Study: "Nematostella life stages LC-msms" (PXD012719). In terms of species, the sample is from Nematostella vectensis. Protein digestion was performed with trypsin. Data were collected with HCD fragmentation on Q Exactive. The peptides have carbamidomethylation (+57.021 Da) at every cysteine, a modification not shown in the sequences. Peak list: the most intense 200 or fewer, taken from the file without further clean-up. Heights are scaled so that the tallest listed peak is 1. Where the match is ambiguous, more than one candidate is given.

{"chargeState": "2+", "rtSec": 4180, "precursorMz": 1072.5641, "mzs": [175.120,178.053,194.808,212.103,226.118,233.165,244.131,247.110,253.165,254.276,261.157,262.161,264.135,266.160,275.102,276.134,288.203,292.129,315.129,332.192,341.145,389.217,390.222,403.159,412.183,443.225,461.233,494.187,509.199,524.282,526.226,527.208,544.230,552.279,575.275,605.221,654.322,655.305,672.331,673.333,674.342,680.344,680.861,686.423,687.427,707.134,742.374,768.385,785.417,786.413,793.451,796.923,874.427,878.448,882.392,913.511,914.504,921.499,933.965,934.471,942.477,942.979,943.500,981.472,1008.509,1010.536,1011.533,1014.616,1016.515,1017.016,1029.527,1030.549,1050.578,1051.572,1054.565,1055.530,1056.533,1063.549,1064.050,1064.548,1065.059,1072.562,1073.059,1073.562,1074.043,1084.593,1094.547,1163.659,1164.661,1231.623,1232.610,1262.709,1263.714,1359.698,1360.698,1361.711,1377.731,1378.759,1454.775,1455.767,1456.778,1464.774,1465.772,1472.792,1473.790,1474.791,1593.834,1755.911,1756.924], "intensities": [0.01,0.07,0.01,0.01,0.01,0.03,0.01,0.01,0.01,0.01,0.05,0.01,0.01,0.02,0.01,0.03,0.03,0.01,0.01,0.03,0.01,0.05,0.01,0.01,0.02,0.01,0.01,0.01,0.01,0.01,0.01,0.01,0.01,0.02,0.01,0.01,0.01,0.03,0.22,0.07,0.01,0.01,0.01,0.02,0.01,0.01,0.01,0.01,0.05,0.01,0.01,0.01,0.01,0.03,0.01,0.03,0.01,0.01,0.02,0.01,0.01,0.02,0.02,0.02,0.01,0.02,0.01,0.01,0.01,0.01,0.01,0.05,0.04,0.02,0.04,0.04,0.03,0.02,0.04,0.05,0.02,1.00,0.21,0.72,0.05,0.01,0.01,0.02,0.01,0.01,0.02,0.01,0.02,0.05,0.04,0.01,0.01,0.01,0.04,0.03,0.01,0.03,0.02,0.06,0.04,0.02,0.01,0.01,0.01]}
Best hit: IFQYQSDVIHKIPNEANK - 99%
Chemical formula: C97H150N26O29
Error: +3.5 ppm
Bonds covered: 15 of 17
Taxon: Nematostella vectensis
Neutral mass: 2143.114 Da
Cleavage: one end was not made by the enzyme
Residues whose order the peaks leave open: I1-F2, N17-K18
Peaks accounted for:
mz,ion
332.19,y3
461.23,y4
575.28,y5
672.33,y6
785.42,y7
913.51,y8
1050.58,y9
1163.66,y10
1262.71,y11
1377.73,y12
1464.77,y13
796.92,y14(2+)
1755.91,y15
878.45,y15(2+)
261.16,b2
389.22,b3
552.28,b4
680.34,b5
882.39,b7
981.47,b8
1094.55,b9
1231.62,b10
1359.70,b11
1472.79,b12
942.48,b16(2+)
244.13,y2-NH3
443.23,y4-H2O
654.32,y6-H2O
655.31,y6-NH3
768.39,y7-NH3
680.86,y12-NH3(2+)
1454.78,b12-H2O
933.97,b16-NH3(2+)
233.17,a2
524.28,a4
1063.55,precursor-H2O(2+)
1064.05,precursor-NH3(2+)
1072.56,precursor(2+)
212.10,int. PN
264.14,int. QY-CO
266.16,int. HK
276.13,int. FQ
292.13,int. QY
315.13,int. NEA
341.15,int. PNE
412.18,int. PNEA
494.19,int. YQSD
526.23,int. PNEAN
262.16,b2 M+1
390.22,b3 M+1
673.33,y6 M+1
674.34,y6 M+2
934.47,b16-NH3(2+) M+1
1051.57,y9 M+1
1064.55,precursor-NH3(2+) M+1
1065.06,precursor-NH3(2+) M+2
1073.06,precursor(2+) M+1
1164.66,y10 M+1
1360.70,b11 M+1
1361.71,b11 M+2
1455.77,b12-H2O M+1
1456.78,b12-H2O M+2
1465.77,y13 M+1
1473.79,b12 M+1
1474.79,b12 M+2
1756.92,y15 M+1